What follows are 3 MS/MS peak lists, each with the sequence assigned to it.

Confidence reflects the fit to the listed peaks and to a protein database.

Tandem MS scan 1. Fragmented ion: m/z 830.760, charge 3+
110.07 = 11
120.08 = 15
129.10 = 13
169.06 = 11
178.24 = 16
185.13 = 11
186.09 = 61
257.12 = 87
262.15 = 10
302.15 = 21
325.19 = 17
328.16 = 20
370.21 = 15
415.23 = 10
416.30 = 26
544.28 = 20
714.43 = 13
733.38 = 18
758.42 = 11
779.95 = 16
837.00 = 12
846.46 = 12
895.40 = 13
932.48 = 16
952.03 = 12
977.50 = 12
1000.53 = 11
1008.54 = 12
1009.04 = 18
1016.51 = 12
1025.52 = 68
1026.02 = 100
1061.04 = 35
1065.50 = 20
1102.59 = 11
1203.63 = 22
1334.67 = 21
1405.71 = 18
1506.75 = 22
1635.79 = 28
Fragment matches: [(416.30, "y_3"), (733.38, "y_6"), (1102.59, "y_9"), (1203.63, "y_10"), (1334.67, "y_11"), (1405.71, "y_12"), (1506.75, "y_13"), (1635.79, "y_14"), (1025.52, "y_18++"), (1061.04, "y_19++"), (186.09, "b_2"), (257.12, "b_3"), (370.21, "b_4"), (129.10, "y_1-H2O"), (1016.51, "y_18-H2O++"), (169.06, "b_2-NH3"), (185.13, "int(AI)"), (302.15, "int(PGF)"), (415.23, "int(PGFI)"), (544.28, "int(PGFIE)"), (120.08, "imm(F)"), (1026.02, "y_18++ isotope")]
Possible identities:
- ANAIAPGFIETAMTQQLSDDIRK [confident]
Molecular formula: C107H176N30O36S | Explained intensity: 72% | Backbone bonds with an ion: 12 of 22 | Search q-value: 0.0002

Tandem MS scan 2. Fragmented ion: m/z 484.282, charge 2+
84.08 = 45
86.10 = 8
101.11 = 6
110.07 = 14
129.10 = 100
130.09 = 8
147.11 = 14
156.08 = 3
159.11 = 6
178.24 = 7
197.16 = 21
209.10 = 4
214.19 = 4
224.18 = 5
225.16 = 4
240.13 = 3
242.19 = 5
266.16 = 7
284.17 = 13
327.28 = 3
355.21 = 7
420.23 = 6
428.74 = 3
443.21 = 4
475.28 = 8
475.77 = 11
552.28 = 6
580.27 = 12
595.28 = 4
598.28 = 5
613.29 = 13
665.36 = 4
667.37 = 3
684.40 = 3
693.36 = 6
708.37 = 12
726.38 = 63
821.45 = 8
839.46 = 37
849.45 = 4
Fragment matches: [(147.11, "y_1"), (284.17, "y_2"), (355.21, "y_3"), (613.29, "y_5"), (726.38, "y_6"), (839.46, "y_7"), (420.23, "y_7++"), (242.19, "b_2"), (684.40, "b_6"), (821.45, "b_7"), (129.10, "y_1-H2O"), (130.09, "y_1-NH3"), (266.16, "y_2-H2O"), (595.28, "y_5-H2O"), (708.37, "y_6-H2O"), (224.18, "b_2-H2O"), (225.16, "b_2-NH3"), (667.37, "b_6-NH3"), (101.11, "a_1"), (214.19, "a_2"), (327.28, "a_3"), (475.28, "p-H2O++"), (475.77, "p-NH3++"), (209.10, "int(AH)"), (443.21, "int(LEEA)"), (84.08, "imm(K-NH3)"), (86.10, "imm(L/I)"), (110.07, "imm(H)")]
Possible identities:
- KILEEAHK [confident]
Molecular formula: C43H74N12O13 | Explained intensity: 84% | Backbone bonds with an ion: 6 of 7 | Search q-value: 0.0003

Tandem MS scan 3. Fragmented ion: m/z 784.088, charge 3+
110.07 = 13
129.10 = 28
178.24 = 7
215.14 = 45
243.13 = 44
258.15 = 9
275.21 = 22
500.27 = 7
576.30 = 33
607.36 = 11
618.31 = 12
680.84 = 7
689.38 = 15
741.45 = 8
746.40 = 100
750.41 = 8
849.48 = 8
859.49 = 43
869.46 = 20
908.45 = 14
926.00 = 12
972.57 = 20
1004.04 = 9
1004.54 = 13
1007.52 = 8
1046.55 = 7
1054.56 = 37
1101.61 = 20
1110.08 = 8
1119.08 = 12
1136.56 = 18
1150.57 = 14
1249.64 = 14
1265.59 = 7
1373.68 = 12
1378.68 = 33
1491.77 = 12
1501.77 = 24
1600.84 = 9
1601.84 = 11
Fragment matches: [(275.21, "y_2"), (576.30, "y_5"), (689.38, "y_6"), (746.40, "y_7"), (859.49, "y_8"), (972.57, "y_9"), (1101.61, "y_10"), (1501.77, "y_14"), (1600.84, "y_15"), (869.46, "y_16++"), (926.00, "y_17++"), (1004.04, "y_19++"), (1054.56, "y_20++"), (1119.08, "y_21++"), (243.13, "b_2"), (500.27, "b_5"), (750.41, "b_7"), (849.48, "b_8"), (1150.57, "b_11"), (1249.64, "b_12"), (1378.68, "b_13"), (1491.77, "b_14"), (129.10, "y_1-H2O"), (1110.08, "y_21-H2O++"), (680.84, "b_13-H2O++"), (215.14, "a_2"), (258.15, "int(TGV)"), (110.07, "imm(H)"), (1004.54, "y_19++ isotope"), (1601.84, "y_15 isotope")]
Possible identities:
- IETGVIHVGDEVELLGLGEDKK [confident]
Molecular formula: C103H172N26O36 | Explained intensity: 86% | Backbone bonds with an ion: 15 of 21 | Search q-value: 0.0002

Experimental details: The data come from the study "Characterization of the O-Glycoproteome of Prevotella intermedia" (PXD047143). Origin (species): Prevotella intermedia ATCC 25611 = DSM 20706. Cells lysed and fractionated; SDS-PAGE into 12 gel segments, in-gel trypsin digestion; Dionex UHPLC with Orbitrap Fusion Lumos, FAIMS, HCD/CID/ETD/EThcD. Recorded for this sample: strain: ATCC 25611. Digestion: trypsin. Instrument = Orbitrap Fusion Lumos; fragmentation = HCD.